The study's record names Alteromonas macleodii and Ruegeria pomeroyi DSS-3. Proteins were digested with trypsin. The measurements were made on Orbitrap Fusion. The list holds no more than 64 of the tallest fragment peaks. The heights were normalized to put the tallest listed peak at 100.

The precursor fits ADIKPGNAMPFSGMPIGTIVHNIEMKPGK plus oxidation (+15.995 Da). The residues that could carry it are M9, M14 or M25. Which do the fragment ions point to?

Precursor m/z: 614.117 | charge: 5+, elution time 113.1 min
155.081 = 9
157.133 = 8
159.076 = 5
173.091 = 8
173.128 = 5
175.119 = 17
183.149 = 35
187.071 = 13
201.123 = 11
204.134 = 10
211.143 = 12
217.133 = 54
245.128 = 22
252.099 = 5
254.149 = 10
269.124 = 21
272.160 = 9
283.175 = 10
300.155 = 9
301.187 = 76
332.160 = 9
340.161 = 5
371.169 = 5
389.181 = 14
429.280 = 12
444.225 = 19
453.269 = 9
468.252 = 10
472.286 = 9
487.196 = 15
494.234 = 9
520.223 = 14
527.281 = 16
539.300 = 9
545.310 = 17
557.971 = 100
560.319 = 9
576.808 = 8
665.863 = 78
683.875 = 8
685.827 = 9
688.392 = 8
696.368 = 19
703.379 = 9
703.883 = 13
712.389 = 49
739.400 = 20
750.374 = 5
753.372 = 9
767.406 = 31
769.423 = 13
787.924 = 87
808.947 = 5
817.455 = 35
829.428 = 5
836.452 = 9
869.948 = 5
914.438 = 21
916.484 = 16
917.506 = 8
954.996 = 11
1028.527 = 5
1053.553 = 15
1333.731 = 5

The ions b9 at 914.438, y18^2 at 954.996 and y19^2 at 1028.527 fit M9 and not M14. With the modification on M9 there is a fit to y13^2 at 712.389, y15^2 at 817.455 and b9 at 914.438; with it on M25 there is not. The answer is M9, corresponding to ADIKPGNAM[Oxidation]PFSGMPIGTIVHNIEMKPGK.

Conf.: 0.99
Annotation: 204.134: y2 +GK, 301.187: y3 +P, 429.280: y4 +K, 560.319: y5 +M, 916.484: y8 +NIE, 1053.553: y9 +H, 527.281: y9^2, 576.808: y10^2 +V, 683.875: y12^2 +TI, 712.389: y13^2 +G, 817.455: y15^2 +PI, 545.310: y15^3, 954.996: y18^2 +SGM, 1028.527: y19^2 +F, 187.071: b2 +AD, 300.155: b3 +I, 696.368: b7, 767.406: b8 +A, 914.438: b9 +M[Oxidation], 283.175: y3-H2O, 703.379: y13-H2O^2, 703.883: y13-NH3^2, 808.947: y15-NH3^2, 254.149: b5-H2O^2, 750.374: b8-NH3, 159.076: a2, 272.160: a3, 269.124: int. PGN, 332.160: int. PFS, 340.161: int. PGNA, 389.181: int. EMK, 487.196: int. PGNAM[Oxidation], 494.234: int. HNIE, 520.223: int. PFSGM